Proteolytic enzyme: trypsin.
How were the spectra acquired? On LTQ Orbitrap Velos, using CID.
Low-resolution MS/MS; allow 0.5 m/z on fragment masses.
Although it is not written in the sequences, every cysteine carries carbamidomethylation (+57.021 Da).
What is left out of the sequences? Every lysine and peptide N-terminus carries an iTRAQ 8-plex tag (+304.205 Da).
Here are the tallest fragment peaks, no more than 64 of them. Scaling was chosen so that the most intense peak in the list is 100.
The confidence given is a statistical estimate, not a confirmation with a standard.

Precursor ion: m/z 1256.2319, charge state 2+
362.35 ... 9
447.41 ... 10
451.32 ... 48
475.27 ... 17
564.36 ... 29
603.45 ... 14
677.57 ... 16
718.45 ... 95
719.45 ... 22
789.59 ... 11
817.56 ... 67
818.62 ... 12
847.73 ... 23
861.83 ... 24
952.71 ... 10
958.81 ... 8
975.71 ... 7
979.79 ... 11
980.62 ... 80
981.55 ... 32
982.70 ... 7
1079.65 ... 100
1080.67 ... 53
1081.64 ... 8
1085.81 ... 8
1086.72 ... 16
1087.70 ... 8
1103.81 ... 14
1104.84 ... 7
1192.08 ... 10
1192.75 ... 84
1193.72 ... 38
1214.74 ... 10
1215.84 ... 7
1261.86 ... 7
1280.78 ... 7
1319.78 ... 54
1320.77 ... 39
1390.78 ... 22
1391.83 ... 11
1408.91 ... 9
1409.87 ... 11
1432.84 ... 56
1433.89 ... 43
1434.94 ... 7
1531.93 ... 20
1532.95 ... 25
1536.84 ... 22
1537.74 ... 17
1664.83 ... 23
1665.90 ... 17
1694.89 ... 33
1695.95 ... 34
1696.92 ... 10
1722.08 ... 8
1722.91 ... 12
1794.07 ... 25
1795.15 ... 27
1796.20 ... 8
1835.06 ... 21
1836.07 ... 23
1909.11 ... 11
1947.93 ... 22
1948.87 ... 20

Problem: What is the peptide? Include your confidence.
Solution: GIQDVYVLSEQQGLLLK
ID confidence: near certain, 99%
Next best: none close

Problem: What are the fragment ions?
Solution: b1 362.35, a2 447.41, y1 451.32, b2 475.27, y2 564.36, b3 603.45, y3 677.57, b4 718.45, b4 isotope 719.45, a5 789.59, b5 817.56, b5 isotope 818.62, y5 847.73, a6 952.71, y6-NH3 958.81, y6 975.71, b6 980.62, b6 isotope 981.55, b7 1079.65, b7 isotope 1080.67, y7-H2O 1085.81, y7-NH3 1086.72, y7-NH3 isotope 1087.70, y7 1103.81, y7 isotope 1104.84, b8 1192.75, b8 isotope 1193.72, y8-H2O 1214.74, b9-H2O 1261.86, y9 1319.78, y9 isotope 1320.77, b10-H2O 1390.78, b10 1408.91, y10 1432.84, y10 isotope 1433.89, y11 1531.93, b11 1536.84, b11 isotope 1537.74, b12 1664.83, b12 isotope 1665.90, y12 1694.89, y12 isotope 1695.95, b13 1722.08, y13 1794.07, y13 isotope 1795.15, b14 1835.06, b14 isotope 1836.07, y14 1909.11, b15 1947.93, b15 isotope 1948.87

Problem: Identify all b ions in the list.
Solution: b1, b2, b3, b4, b5, b6, b7, b8, b10, b11, b12, b13, b14 and b15.

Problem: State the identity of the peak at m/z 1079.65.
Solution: m/z 1079.65 represents b7, namely the first 7 residues (GIQDVYV), charge 1+.

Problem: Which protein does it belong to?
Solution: Major vault protein (Mvp, Q62667, Rattus norvegicus), residues 319 to 335.

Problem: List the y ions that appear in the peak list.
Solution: y1, y2, y3, y5, y6, y7, y9, y10, y11, y12, y13 and y14.